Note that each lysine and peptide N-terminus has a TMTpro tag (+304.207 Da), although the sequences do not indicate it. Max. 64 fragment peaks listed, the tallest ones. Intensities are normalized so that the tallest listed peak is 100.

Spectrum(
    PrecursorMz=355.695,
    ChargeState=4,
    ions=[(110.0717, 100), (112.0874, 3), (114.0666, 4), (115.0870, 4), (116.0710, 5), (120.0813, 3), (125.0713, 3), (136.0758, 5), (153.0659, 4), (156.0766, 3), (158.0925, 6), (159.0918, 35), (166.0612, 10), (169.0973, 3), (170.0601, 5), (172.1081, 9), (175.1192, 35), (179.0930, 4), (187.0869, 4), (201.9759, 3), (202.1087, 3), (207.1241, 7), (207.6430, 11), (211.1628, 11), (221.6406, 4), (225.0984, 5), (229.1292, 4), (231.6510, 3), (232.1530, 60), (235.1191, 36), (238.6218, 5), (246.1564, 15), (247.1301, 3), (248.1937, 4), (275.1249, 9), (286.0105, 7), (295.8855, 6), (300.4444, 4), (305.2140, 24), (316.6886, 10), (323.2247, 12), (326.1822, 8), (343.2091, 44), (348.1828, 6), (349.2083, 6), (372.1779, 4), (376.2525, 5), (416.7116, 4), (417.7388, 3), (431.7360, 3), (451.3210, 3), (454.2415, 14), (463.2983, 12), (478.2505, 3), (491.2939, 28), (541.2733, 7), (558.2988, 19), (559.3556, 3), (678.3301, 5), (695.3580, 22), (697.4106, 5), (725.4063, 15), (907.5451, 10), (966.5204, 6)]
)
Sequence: WPHHSQPAR, 99%
PTMs: only the fixed ones; Molecular formula: C58[13C]7H95N19[15N]2O15; Calculated mass: 1418.7492 Da; Share of listed intensity explained: 68%; Bond coverage: 7 of 8; Protein match: Sorbin and SH3 domain-containing protein 1 (SORBS1, Q9BX66); Residues: 218-226; Organism: Homo sapiens; Neutral mass: 1418.751 Da
Ion assignments: 110.0717 [imm H] | 112.0874 [imm R-17] | 158.0925 [y1-17] | 159.0918 [imm W] | 169.0973 [internal PA] | 172.1081 [y3^2] | 175.1192 [y1] | 207.1241 [internal PH-28] | 225.0984 [internal HS] | 229.1292 [y2-17] | 235.1191 [internal PH] | 246.1564 [y2] | 247.1301 [internal HH-28] | 275.1249 [internal HH] | 305.2140 [whole tag] | 326.1822 [y3-17] | 343.2091 [y3] | 348.1828 [y6^2] | 372.1779 [internal PHH] | 416.7116 [y7^2] | 431.7360 [b4^2] | 454.2415 [y4-17] | 463.2983 [a1] | 491.2939 [b1] | 541.2733 [y5-17] | 558.2988 [y5] | 678.3301 [y6-17] | 695.3580 [y6] | 697.4106 [a3] | 725.4063 [b3]

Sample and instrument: The sample was taken from Homo sapiens. Protein cleavage by trypsin. Acquisition was done on Q Exactive HF-X. Note that fragments of known charge are reported as if singly charged.